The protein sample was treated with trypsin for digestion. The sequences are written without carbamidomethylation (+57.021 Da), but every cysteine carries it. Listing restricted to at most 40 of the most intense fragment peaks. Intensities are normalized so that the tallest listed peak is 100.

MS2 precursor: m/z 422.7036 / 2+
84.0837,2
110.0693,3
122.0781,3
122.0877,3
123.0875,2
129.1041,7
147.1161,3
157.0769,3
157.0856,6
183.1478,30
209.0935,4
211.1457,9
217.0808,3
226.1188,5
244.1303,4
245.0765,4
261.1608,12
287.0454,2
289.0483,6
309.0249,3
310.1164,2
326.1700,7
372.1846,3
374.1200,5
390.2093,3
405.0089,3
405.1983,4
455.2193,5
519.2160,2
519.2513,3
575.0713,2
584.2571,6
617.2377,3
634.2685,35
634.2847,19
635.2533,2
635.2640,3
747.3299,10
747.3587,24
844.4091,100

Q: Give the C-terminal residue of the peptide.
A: The residue is lysine (K).

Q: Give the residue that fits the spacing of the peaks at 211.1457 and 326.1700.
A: The residue matching the gap of 115.0243 is aspartate (D), residue mass 115.0269.

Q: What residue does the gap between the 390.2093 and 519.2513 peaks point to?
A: The two peaks differ by 129.0420; this matches glutamate (E), residue mass 129.0426.

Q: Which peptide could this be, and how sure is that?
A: PIDEENK 99%

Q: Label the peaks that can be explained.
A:
* 84.08 = imm. K-NH3
* 129.10 = y1-H2O
* 147.12 = y1
* 183.15 = a2
* 211.15 = b2
* 217.08 = internal-DE-CO
* 244.13 = y2-NH3
* 245.08 = internal-DE
* 261.16 = y2
* 326.17 = b3
* 372.18 = y3-H2O
* 374.12 = internal-DEE
* 390.21 = y3
* 455.22 = b4
* 519.25 = y4
* 584.26 = b5
* 617.24 = y5-NH3
* 634.27 = y5
* 635.26 = y5 isotope
* 747.36 = y6
* 844.41 = precursor